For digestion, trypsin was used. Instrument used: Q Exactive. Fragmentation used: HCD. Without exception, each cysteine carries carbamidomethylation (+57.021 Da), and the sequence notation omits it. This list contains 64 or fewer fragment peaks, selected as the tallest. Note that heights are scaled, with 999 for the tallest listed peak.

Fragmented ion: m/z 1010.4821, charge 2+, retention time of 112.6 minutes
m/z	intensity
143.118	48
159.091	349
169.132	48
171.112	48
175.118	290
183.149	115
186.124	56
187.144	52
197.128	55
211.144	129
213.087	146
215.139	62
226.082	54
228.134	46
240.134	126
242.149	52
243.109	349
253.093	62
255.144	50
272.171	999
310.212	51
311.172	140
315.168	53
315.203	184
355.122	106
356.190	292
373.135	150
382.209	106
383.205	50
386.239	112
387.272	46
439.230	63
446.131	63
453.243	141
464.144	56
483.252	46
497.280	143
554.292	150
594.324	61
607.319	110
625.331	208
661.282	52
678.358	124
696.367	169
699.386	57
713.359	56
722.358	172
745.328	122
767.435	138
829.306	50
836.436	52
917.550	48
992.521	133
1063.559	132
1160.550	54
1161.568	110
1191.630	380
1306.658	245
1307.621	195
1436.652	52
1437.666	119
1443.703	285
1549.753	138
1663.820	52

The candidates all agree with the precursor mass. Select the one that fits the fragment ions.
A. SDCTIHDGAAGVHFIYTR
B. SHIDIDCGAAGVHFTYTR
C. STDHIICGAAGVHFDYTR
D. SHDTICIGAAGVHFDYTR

Best fit: A

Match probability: 90%
Labelled peaks: 175.12 = y(1); 439.23 = y(3); 699.39 = y(5); 836.44 = y(6); 992.52 = y(8); 1063.56 = y(9); 1191.63 = y(11); 1306.66 = y(12); 1443.70 = y(13); 722.36 = y(13)++; 464.14 = b(4); 829.31 = b(7); 661.28 = b(13)++; 713.36 = y(13)-H2O++; 446.13 = b(4)-H2O; 228.13 = int AGV